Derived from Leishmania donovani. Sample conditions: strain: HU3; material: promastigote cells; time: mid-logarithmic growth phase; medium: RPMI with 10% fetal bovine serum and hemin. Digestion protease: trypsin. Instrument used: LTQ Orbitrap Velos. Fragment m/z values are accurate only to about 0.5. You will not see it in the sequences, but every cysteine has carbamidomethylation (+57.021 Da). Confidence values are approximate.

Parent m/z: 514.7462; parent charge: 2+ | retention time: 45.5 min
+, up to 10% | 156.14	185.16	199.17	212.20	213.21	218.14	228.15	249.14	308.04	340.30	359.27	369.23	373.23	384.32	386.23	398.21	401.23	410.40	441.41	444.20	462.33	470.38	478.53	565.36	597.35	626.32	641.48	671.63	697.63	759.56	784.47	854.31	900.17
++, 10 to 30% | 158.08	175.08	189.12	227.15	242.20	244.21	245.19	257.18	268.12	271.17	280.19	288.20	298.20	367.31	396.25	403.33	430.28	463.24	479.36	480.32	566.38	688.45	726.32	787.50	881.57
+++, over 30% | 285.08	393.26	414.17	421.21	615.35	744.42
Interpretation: FHEPDVER
Confidence in the match: firm
Theoretical neutral mass: 1027.4723 Da; Bond coverage: 5 of 7; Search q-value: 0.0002; Measured neutral mass: 1027.478 Da; Stretches of unproven order: P4-D5, V6-E7
Marked peaks: 158.08 (y1-17), 175.08 (y1), 257.18 (a2), 285.08 (b2), 396.25 (b3-18), 403.33 (y3), 414.17 (b3), 441.41 (y7^2), 597.35 (y5-18), 615.35 (y5), 626.32 (b5), 726.32 (y6-18), 744.42 (y6), 854.31 (b7), 881.57 (y7)